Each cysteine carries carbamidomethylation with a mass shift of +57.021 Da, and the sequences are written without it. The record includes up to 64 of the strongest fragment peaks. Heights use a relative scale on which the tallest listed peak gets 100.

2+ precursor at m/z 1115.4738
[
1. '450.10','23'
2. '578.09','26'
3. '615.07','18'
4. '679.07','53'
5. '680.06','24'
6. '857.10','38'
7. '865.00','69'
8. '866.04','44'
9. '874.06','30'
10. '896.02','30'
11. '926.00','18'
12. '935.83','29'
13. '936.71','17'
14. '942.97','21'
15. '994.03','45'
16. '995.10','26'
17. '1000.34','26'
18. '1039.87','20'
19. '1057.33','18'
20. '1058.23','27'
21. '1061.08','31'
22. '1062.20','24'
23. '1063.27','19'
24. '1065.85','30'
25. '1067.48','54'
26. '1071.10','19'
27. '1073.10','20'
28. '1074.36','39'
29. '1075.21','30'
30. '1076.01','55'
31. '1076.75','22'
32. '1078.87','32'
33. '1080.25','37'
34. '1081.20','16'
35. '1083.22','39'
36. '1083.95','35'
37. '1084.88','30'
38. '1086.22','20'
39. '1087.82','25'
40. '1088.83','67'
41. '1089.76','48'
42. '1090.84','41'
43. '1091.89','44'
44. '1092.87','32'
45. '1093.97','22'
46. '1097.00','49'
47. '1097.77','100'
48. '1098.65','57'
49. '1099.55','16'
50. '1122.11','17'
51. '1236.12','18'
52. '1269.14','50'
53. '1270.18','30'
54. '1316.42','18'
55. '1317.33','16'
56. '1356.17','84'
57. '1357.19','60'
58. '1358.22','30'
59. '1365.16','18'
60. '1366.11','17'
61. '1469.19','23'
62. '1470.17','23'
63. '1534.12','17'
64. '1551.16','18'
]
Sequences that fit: {"DDEGTNELSFQEWTQQM[Oxidation]R": "99%"}
Mass error: +2.2 ppm; Intensity explained: 40%; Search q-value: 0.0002; Observed mass: 2228.933 Da; Order not fixed by the main ion series: G4-E7, Q16-R18
Annotation: 1356.17 (y10), 865.00 (y6), 1357.19 (y10 iso1), 679.07 (y5), 1269.14 (y9), 994.03 (y7), 866.04 (y6 iso1), 857.10 (b8-17 or y13(2+)), 1270.18 (y9 iso1), 874.06 (b8), 935.83 (y15(2+)), 995.10 (y7 iso1), 578.09 (y4), 1000.34 (y16(2+)), 680.06 (y5 iso1), 1470.17 (y11 iso1), 450.10 (y3), 1469.19 (y11), 942.97 (b9-18), 1236.12 (b11), 1365.16 (b12), 1551.16 (b13), 1122.11 (y8), 1366.11 (b12 iso1), 1534.12 (b13-17)

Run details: The proteins underwent trypsin digestion. Dissociation method: CID. Fragment masses are of low resolution, good to about 0.5 m/z.